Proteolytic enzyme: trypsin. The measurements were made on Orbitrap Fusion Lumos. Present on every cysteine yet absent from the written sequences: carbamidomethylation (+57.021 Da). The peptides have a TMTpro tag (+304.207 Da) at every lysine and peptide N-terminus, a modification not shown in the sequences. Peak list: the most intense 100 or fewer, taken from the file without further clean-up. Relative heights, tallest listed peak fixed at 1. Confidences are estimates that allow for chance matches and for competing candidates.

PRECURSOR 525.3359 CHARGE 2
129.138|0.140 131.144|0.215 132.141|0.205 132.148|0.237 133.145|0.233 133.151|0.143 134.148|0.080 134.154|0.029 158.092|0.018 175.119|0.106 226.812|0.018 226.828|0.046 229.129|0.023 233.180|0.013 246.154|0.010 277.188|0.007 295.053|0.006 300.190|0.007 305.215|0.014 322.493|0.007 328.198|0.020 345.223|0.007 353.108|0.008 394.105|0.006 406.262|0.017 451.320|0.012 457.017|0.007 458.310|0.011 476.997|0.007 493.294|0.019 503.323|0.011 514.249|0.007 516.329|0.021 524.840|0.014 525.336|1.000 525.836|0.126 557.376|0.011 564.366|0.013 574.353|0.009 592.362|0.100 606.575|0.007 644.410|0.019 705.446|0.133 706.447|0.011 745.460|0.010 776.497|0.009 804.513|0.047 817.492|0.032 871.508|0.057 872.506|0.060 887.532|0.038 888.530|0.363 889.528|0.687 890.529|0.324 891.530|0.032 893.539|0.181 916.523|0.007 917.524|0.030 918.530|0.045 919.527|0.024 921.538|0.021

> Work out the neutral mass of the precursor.
M = (m/z − 1.00728) × 2 = 1048.657 Da.

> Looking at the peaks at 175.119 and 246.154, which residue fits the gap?
Spacing 71.035 -> alanine (A), residue mass 71.037.

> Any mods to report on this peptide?
No modification to report.

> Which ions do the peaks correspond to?
- y(1)+ +R, 175.119
- y(2)+ +A, 246.154
- y(3)+ +V, 345.223
- y(4)+ +L, 458.310
- y(5)+ +V, 557.376
- y(6)+ +S, 644.410
- b(1)+ +T, 406.262
- b(2)+ +S, 493.294
- b(3)+ +V, 592.362
- b(4)+ +L, 705.446
- b(5)+ +V, 804.513
- y(1)-NH3+, 158.092
- y(2)-NH3+, 229.129
- y(3)-NH3+, 328.198
- b(3)-H2O+, 574.353
- a(3)+, 564.366
- precursor-H2O++, 516.329
- precursor++, 525.336
- int. SVL, 300.190
- cleaved tag, 305.215
- reporter, 129.138
- reporter, 131.144
- reporter, 132.141
- reporter, 132.148
- reporter, 133.145
- reporter, 133.151
- reporter, 134.148
- reporter, 134.154
- precursor++ iso1, 525.836
- b(4)+ iso1, 706.447

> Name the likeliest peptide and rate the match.
TSVLVAR (near certain)

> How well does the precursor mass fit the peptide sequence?
The theoretical value, m/z 525.3355, yields a relative error of +0.7 ppm.

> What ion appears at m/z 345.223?
Ion: y(3)+. m/z: 345.223. Corresponds to the last 3 residues (VAR), charge 1+.